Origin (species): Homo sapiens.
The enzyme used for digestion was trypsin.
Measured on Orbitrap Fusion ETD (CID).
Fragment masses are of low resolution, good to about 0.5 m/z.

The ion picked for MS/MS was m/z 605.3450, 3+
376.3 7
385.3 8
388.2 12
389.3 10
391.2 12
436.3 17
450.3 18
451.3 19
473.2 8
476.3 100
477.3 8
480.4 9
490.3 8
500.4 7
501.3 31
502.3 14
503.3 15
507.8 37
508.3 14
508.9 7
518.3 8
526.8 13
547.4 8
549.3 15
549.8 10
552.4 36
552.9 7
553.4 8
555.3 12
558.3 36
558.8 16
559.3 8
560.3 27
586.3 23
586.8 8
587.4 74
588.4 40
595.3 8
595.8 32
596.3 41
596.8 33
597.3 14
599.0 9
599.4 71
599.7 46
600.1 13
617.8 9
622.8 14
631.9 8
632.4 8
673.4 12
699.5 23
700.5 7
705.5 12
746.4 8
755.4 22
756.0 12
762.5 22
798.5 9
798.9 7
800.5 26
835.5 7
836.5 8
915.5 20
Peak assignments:
  599.4 parent-H2O+++
  507.8 b7++
  558.3 b8++
  552.4 y2+
  800.5 y4+
  699.5 y3+
  762.5 b5+
  915.5 y5+
  451.3 y1+
  450.3 b6++
  526.8 y6++
  705.5 b4+
  555.3 y7++
  631.9 b9++
  700.5 y3+ M+1
Peptide: [+304.2054]-STLVGHDTFTK[+304.2054]
Confidence: 0.99
Competing matches: n/a
Chemical formula: C67[13C]14H132N20[15N]2O24
Calculated mass: 1813.0195 Da
Precursor error: -3.5 ppm
Intensity explained: 30%
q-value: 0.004
Protein: Streptavidin (P22629)
Position in protein: 146-156
Species: Streptomyces avidinii
Observed mass: 1813.013 Da
Residues the ladder does not order: S1-V4